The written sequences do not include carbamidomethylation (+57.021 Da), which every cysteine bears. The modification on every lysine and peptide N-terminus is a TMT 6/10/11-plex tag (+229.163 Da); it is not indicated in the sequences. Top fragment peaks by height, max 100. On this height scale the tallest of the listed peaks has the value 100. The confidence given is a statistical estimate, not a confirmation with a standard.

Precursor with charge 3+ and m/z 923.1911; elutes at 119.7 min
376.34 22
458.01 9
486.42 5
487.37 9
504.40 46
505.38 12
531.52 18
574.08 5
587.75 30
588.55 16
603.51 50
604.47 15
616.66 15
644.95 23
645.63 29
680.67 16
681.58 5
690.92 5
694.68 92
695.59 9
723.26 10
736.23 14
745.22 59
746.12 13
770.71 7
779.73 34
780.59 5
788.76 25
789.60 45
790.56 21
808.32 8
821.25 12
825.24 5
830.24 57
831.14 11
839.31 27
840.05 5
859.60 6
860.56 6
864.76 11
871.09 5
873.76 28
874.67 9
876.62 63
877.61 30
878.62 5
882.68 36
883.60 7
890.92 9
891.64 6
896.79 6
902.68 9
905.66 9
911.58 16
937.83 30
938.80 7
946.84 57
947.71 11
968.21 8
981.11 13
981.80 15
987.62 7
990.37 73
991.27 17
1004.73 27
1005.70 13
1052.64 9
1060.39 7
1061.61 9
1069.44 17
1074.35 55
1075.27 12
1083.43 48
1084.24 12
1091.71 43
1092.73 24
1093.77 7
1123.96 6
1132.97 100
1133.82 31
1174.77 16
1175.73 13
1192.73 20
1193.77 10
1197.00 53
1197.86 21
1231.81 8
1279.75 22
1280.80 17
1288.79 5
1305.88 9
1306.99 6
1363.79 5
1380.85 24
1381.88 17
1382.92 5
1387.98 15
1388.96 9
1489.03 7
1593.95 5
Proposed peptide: KPTEFIGGVTSTSQSWVQK
ID confidence: 0.99
Elemental formula: C117[13C]12H206N27[15N]3O36; Precursor mass error: -0.4 ppm; Bonds covered: 15 of 18; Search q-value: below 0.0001; Protein match: Band 4.1-like protein 3 (EPB41L3, Q9Y2J2); Location: 807-825; Measured neutral mass: 2766.551 Da
Ions assigned: 376.34 = y1, 458.01 = b4++, 486.42 = y2-H2O, 487.37 = y2-NH3, 504.40 = y2, 505.38 = y2 isotope, 531.52 = b5++, 603.51 = y3, 604.47 = y3 isotope, 616.66 = b7++, 644.95 = b8++, 690.92 = y10++, 694.68 = b9++, 736.23 = b10-H2O++, 745.22 = b10++, 779.73 = b11-H2O++, 788.76 = b11++ or y13-H2O++, 789.60 = y4, 790.56 = y4 isotope, 830.24 = b12-H2O++, 839.31 = b12++, 859.60 = y5-NH3, 873.76 = b13-H2O++, 876.62 = y5, 877.61 = y5 isotope, 882.68 = b13++, 896.79 = b4-H2O, 937.83 = b14-H2O++, 946.84 = b14++, 981.11 = b15-H2O++, 987.62 = y6-NH3, 990.37 = b15++, 1004.73 = y6, 1005.70 = y6 isotope, 1061.61 = b5, 1074.35 = b16-H2O++, 1083.43 = b16++, 1091.71 = y7, 1092.73 = y7 isotope, 1132.97 = b17++, 1174.77 = b6, 1192.73 = y8, 1193.77 = y8 isotope, 1197.00 = b18++, 1231.81 = b7, 1279.75 = y9, 1280.80 = y9 isotope, 1288.79 = b8, 1363.79 = y10-NH3, 1380.85 = y10, 1381.88 = y10 isotope, 1387.98 = b9, 1388.96 = b9 isotope, 1489.03 = b10, 1593.95 = y13

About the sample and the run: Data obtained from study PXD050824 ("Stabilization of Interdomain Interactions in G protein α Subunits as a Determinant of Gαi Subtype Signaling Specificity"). The sample was taken from Homo sapiens. Digestion enzyme: trypsin. The peptide ions were fragmented by CID; the mass spectrometer was Orbitrap Fusion. Fragments were measured at unit resolution, so match them within 0.5 m/z.